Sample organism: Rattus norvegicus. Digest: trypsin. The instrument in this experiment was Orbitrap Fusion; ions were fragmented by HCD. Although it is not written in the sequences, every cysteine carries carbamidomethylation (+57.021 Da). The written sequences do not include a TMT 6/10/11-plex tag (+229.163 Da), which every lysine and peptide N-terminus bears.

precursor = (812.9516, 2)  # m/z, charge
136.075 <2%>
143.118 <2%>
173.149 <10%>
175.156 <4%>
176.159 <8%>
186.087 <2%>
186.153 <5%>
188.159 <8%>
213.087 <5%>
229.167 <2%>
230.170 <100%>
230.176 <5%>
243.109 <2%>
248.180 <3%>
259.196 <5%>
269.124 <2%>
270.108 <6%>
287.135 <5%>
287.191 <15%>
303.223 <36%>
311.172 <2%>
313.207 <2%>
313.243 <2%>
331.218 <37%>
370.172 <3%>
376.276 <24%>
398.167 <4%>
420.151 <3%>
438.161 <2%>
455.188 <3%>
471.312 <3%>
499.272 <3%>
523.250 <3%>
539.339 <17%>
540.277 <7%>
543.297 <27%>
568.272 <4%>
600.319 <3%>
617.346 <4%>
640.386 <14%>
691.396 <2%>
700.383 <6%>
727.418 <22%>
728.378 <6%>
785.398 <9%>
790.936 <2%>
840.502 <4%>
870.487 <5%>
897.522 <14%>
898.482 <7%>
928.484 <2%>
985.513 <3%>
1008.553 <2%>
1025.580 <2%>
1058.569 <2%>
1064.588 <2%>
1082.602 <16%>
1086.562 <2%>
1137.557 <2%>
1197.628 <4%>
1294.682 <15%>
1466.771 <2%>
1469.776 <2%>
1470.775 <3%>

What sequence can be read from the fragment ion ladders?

Precursor record: m/z 812.9516 | charge 2+ | neutral mass 1623.889 Da.

Series: y; read from: C-terminus; start: water plus a proton (19.018):
y1 376.276: +357.258 = K(+229.16)
y2 539.339: +163.063 = Y
y3 640.386: +101.047 = T
y4 727.418: +87.032 = S
y5 840.502: +113.084 = L/I
y6 897.522: +57.020 = G
y7 1025.580: +128.058 = Q
y8 1082.602: +57.022 = G
y9 1197.628: +115.026 = D
y10 1294.682: +97.054 = P
From the last y ion to the whole peptide (MH+): 330.21 = T with the terminal +229.16

From the N-terminus, the b series, with one proton (1.007) as its origin:
b1 331.218: +330.211 = T with the terminal +229.16
b3 543.297: +212.079 = tentatively D + P, order unknown
b4 600.319: +57.022 = G
b5 728.378: +128.059 = Q
b6 785.398: +57.020 = G
b7 898.482: +113.084 = L/I
b8 985.513: +87.031 = S
b9 1086.562: +101.049 = T
The gap from the last b ion to the whole peptide (MH+, less water) is 520.32, which corresponds to tentatively K(+229.16) + Y, order unknown

Assigned peptide TPDGQGLSTYK, theoretical mass 1623.887 Da. These steps cannot tell L from I.

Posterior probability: 99%
Peak assignments:
  136.075 immonium Y
  186.087 internal GQ
  213.087 internal PD
  230.170 tag ion
  243.109 internal GQG
  270.108 internal PDG
  303.223 a1
  331.218 b1
  376.276 y1
  398.167 internal PDGQ
  455.188 internal PDGQG
  539.339 y2
  543.297 b3
  568.272 internal PDGQGL
  600.319 b4
  640.386 y3
  700.383 a5
  727.418 y4
  728.378 b5
  785.398 b6
  840.502 y5
  870.487 a7
  897.522 y6
  898.482 b7
  985.513 b8
  1008.553 y7-17
  1025.580 y7
  1058.569 a9
  1064.588 y8-18
  1082.602 y8
  1086.562 b9
  1197.628 y9
  1294.682 y10